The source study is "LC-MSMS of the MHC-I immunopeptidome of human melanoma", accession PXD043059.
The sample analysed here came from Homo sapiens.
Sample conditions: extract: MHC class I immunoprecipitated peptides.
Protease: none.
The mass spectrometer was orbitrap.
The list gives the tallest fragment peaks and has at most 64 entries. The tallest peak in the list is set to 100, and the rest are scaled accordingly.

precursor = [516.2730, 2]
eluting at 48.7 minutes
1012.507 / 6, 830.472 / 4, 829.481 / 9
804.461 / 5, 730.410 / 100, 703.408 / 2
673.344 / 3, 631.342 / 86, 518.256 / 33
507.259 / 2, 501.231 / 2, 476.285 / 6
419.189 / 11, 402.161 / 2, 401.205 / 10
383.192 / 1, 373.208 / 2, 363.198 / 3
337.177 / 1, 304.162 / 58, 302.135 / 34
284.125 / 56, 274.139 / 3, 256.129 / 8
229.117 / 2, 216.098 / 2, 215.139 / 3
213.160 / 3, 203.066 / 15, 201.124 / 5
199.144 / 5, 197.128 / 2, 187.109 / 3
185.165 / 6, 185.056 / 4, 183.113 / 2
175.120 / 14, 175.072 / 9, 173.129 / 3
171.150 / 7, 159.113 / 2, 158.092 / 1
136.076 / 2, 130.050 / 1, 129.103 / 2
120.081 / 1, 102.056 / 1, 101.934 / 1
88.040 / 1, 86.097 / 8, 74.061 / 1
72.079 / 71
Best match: DSVVIVDER
Conf.: 0.99
Formula: C43H74N12O17; Protein match: E3 ubiquitin-protein ligase RNF4 (RNF4, P78317)
Ion assignments: 730.41: y6, 631.34: y5, 72.08: immonium V, 304.16: y2, 284.13: b3-H2O, 302.14: b3, 518.26: y4, 203.07: b2, 175.12: y1, 419.19: y3, 401.21: b4, 175.07: a2, 829.48: y7, 86.10: immonium L/I, 171.15: int(VV-CO), 185.17: int(VI-CO), 199.14: int(VV), 185.06: b2-H2O, 213.16: int(VI), 274.14: a3, 187.11: int(SV), 159.11: int(SV-CO), 402.16: y3-NH3, 501.23: y4-NH3, 373.21: a4, 102.06: immonium E, 383.19: b4-H2O, 88.04: a1, 158.09: y1-NH3